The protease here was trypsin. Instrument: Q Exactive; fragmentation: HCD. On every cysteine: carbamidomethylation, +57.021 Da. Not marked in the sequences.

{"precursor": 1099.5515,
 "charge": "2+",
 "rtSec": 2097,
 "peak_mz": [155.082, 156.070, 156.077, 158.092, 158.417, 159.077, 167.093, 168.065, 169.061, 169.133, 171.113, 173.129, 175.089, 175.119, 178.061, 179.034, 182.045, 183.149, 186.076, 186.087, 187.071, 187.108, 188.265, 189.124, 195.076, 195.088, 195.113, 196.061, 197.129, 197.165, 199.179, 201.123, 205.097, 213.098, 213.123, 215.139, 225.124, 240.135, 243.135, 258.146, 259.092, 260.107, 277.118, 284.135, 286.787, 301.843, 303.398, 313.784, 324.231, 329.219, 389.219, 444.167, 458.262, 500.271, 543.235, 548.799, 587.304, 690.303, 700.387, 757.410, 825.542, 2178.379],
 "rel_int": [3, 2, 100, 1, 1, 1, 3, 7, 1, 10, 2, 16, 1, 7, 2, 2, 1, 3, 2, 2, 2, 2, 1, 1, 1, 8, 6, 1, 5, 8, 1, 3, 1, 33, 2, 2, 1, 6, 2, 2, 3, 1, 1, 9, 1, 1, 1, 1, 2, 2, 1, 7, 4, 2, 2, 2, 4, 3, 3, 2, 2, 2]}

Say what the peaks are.
y1	156.077
y2	213.098
y3	284.135
y4	444.167
y5	543.235
y6	690.303
b2	201.123
b3	329.219
b4	458.262
b5	587.304
b6	700.387
b7	757.410
y2-H2O	195.088
a2	173.129
int. GP	155.082
int. NA-CO	158.092
int. EG-CO	159.077
int. EG-H2O	169.061
int. PV-CO	169.133
int. LG	171.113
int. NA	186.087
int. EG	187.071
int. PV	197.129
int. EL-CO	215.139
int. EL-H2O	225.124
int. KE-H2O	240.135
int. EL	243.135
int. KE	258.146
int. EE	259.092
int. VC	260.107
int. AAFV	389.219
int. LKEE	500.271

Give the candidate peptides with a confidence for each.
SLKEELGIEGPVNAAFVCAGH
Confidence in the match: almost certain, 99%

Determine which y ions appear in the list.
y1, y2, y3, y4, y5 and y6.

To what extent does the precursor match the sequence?
The theoretical m/z is 1099.5492, which gives an error of +2.1 ppm.

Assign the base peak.
That's y1 at m/z 156.077, in other words the last residue (H), charge 1+.